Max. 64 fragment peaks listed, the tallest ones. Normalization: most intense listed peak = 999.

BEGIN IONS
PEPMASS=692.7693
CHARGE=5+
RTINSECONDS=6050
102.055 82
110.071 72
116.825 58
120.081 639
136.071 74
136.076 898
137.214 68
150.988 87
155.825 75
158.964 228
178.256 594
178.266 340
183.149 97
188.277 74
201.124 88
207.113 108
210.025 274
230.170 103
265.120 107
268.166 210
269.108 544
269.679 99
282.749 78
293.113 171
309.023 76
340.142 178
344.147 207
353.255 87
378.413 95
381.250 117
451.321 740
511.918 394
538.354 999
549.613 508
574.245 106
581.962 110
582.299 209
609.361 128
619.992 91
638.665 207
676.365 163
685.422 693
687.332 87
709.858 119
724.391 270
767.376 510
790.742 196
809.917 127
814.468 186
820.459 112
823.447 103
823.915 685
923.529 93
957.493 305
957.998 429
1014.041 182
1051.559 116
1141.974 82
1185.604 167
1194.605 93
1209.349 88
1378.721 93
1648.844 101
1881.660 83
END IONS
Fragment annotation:
102.06: imm(E)
110.07: imm(H)
120.08: imm(F)
136.08: imm(Y)
265.12: int. YE-CO
268.17: int. PLG
269.11: b2
269.68: y2²⁺
293.11: int. YE
340.14: b3
344.15: int. LDD
381.25: int. LPLG
451.32: y1
511.92: b14³⁺
538.35: y2
549.61: b15³⁺
574.25: b5
581.96: b16³⁺
582.30: b16³⁺ 13C
609.36: int. PLGLLD
638.67: b18³⁺
676.37: b19³⁺
685.42: y3
687.33: b6
709.86: b13²⁺
767.38: b14²⁺
790.74: b22³⁺
814.47: y4
823.92: b15²⁺
957.49: b18²⁺
958.00: b18²⁺ 13C
1014.04: b19²⁺
1185.60: b22²⁺
1378.72: y22-NH3²⁺
Interpretation: MHAAYIRPGGVHQDLPLGLLDDIYEFSK[TMTpro] [almost certain, 99%]
Modifications: a TMTpro tag on K28
Precursor error: +3.5 ppm
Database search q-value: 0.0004
Organism: Mus musculus
Observed mass: 3458.810 Da

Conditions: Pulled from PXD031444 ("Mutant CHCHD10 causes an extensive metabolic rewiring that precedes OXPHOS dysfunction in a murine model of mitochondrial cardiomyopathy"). The sample is from Mus musculus. Sample conditions: material: heart. The proteins underwent trypsin digestion. Run on Orbitrap Fusion Lumos, fragmented with HCD.